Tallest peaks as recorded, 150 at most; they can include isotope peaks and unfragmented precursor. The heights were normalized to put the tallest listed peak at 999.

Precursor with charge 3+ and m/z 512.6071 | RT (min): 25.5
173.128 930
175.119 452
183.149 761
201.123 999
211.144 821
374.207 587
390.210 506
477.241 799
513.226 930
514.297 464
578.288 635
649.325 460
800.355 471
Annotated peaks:
y1 +R: 175.119
y4 +TGG: 390.210
y5 +S: 477.241
y6 +T: 578.288
y7 +A: 649.325
b2 +VT: 201.123
a2: 173.128
internal PL-CO: 183.149
internal PL: 211.144
internal PLY: 374.207
Shortlist:
#1 VTPLYIAEATSTGGR - 0.90
Modified residues: none
Precursor mass error: +0.2 ppm
Cleavages seen: 6 of 14
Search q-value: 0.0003
Observed mass: 1534.799 Da
Order taken from the database: V1-T2, P3-E8, T12-G14

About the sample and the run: Metaproteomic analysis of biological traces recovered from historical garments to identify proteins from humans, microbes and other organisms. Thirteen textile samples were analysed. The digestion used trypsin. For these measurements the instrument was Orbitrap Astral.